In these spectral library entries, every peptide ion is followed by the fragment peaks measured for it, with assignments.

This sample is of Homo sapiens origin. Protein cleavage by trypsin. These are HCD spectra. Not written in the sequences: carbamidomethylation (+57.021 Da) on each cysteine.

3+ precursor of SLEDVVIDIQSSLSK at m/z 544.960
101.071 14 immonium Q
102.056 5 immonium E
110.072 14
120.081 57
129.066 5
129.102 18 y1-H2O
130.086 7 y1-NH3
131.071 7
136.076 18
147.101 21
147.113 22 y1
157.133 6
171.149 5
173.129 100 a2
175.118 8
183.113 6 b2-H2O
185.091 5
185.129 7
185.165 18
187.107 15 internal DV-CO
197.127 11
201.123 87 b2
215.102 13 internal DV
215.139 6
216.100 6 internal QS
227.066 6 internal ED-H2O
229.119 37 internal ID
234.145 40 y2
242.151 8 internal IQ
245.076 26 internal ED
288.204 6
298.139 6
314.172 8 internal DVV
316.174 7 y6-H2O(2+)
330.167 14 b3
344.146 26 internal EDV
347.229 15 y3
357.178 16 internal DIQ
358.159 5 internal LED
390.208 8
397.207 7
415.218 7
425.201 7
427.184 22 b4-H2O
430.170 6
431.179 6
434.260 17 y4
445.191 32 b4
457.233 6
516.267 16
521.294 63 y5
526.248 33 b5-H2O
549.311 7
598.307 7
615.338 6 a6
625.320 8 b6-H2O
631.341 22 y6-H2O
632.327 42 y6-NH3
643.333 27 b6
649.352 72 y6
762.435 29 y7
860.442 5 y8-NH3
877.462 73 y8
990.541 21 y9
P(correct): 99%